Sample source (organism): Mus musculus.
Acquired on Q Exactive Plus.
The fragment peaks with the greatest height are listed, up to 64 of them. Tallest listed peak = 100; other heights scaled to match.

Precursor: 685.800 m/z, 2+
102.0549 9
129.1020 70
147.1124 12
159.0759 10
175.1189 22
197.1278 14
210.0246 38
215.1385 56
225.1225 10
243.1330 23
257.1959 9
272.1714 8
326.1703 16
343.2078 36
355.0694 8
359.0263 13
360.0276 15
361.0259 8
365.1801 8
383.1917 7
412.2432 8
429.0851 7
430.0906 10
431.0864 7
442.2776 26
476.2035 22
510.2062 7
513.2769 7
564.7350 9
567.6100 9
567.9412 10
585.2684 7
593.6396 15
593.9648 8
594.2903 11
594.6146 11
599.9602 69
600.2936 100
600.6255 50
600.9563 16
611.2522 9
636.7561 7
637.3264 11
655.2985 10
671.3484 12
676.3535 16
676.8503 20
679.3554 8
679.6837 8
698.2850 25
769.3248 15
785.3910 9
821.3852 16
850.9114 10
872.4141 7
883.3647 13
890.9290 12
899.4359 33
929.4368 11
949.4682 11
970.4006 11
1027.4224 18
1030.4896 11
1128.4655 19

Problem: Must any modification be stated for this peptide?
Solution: Yes. What should be reported: phosphorylation on S10.

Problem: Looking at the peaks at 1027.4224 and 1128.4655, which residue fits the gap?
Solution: The residue mass of threonine (T) is 101.0477, which matches the gap of 101.0431.

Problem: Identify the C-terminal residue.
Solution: The residue is arginine (R).

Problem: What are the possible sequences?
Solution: ELTGSNASTS[Phospho]PAR - secure

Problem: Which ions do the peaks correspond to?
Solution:
| m/z | ion |
|---|---|
| 215.1385 | a2 |
| 343.2078 | y3 |
| 698.2850 | y6 |
| 243.1330 | b2 |
| 175.1189 | y1 |
| 1128.4655 | y11 |
| 1027.4224 | y10 |
| 326.1703 | b3-H2O |
| 769.3248 | y7 |
| 883.3647 | y8 |
| 671.3484 | y7-H3PO4 |
| 929.4368 | y10-H3PO4 |
| 1030.4896 | y11-H3PO4 |
| 970.4006 | y9 |
| 655.2985 | b7-H2O |
| 159.0759 | TG internal |
| 225.1225 | b2-H2O |
| 564.7350 | y11^2 |
| 611.2522 | y5 |
| 102.0549 | a1 |
| 785.3910 | y8-H3PO4 |
| 383.1917 | b4-H2O |
| 513.2769 | y5-H3PO4 |
| 510.2062 | y4 |
| 872.4141 | y9-H3PO4 |

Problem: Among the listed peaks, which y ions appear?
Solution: y1, y3, y4, y5, y6, y7, y8, y9, y10 and y11.

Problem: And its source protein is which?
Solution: Bromodomain adjacent to zinc finger domain protein 2A (Baz2a, Q91YE5), residues 1165 to 1177.

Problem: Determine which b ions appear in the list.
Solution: b2.

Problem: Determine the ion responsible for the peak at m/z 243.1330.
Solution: At m/z 243.1330 the ion is b2, which denotes the first 2 residues (EL), charge 1+.